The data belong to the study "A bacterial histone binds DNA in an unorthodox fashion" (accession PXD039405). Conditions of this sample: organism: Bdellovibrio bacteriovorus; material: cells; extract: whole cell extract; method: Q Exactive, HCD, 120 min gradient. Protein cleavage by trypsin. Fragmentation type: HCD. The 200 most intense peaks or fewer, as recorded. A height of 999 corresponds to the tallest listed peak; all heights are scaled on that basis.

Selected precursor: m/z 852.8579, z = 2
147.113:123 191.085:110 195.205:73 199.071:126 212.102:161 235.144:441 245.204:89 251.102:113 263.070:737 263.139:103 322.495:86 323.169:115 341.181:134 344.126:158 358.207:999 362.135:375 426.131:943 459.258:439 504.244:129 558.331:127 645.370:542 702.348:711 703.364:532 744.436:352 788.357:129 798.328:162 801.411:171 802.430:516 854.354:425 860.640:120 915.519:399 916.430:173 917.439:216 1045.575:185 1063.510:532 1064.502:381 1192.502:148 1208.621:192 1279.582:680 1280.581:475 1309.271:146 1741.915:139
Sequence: M(+15.99)DYSEFDVGGETPNK, 99%
PTMs: oxidation on M1
Chemical formula: C72H105N17O29S
Explained intensity: 53%
Cleavages seen: 9 of 14
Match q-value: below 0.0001
Precursor neutral mass: 1703.701 Da
Peak assignments: 147.11 -> y1, 199.07 -> b2-CH4SO, 212.10 -> int(PN), 251.10 -> int(YS), 263.07 -> b2, 341.18 -> y3-NH3, 358.21 -> y3, 362.14 -> b3-CH4SO, 426.13 -> b3, 459.26 -> y4, 702.35 -> y7, 801.41 -> y8, 916.43 -> y9, 1063.51 -> y10, 1279.58 -> y12, 1280.58 -> y12+i